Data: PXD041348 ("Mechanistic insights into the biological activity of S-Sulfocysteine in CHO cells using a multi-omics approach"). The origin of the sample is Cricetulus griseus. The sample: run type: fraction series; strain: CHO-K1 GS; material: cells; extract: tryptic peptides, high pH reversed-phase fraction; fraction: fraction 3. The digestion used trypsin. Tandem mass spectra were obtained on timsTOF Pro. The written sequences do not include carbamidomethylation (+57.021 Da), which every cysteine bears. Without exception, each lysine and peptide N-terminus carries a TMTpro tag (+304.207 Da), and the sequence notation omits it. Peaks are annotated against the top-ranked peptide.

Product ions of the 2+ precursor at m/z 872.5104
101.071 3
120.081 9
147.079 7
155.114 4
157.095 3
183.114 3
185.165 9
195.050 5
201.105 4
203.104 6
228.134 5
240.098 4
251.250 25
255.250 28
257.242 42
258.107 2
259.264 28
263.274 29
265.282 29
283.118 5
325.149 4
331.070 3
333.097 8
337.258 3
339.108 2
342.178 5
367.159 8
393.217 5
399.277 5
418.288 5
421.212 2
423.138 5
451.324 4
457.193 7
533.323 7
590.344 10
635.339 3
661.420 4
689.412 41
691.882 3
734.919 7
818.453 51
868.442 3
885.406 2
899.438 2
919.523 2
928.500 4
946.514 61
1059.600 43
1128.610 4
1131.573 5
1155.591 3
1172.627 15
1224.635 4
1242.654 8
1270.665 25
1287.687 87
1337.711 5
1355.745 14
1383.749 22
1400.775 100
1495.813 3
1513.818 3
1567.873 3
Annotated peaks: 101.071 (immonium Q); 157.095 (internal GV); 228.134 (internal LN); 240.098 (internal EQ-H2O); 258.107 (internal EQ); 342.178 (internal LNN); 533.323 (b(2)); 590.344 (b(3)); 661.420 (a(4)); 689.412 (b(4)); 818.453 (b(5)); 928.500 (b(6)-H2O); 946.514 (b(6)); 1059.600 (b(7)); 1270.665 (b(9)-NH3); 1287.687 (b(9)); 1383.749 (b(10)-NH3); 1400.775 (b(10))
Candidate: IDGVEQLNNILVI 0.99
PTMs: only the fixed ones
Elemental formula: C72[13C]7H135N17[15N]2O24
Monoisotopic mass: 1743.0103 Da
Order taken from the database: I1-D2, L11-I13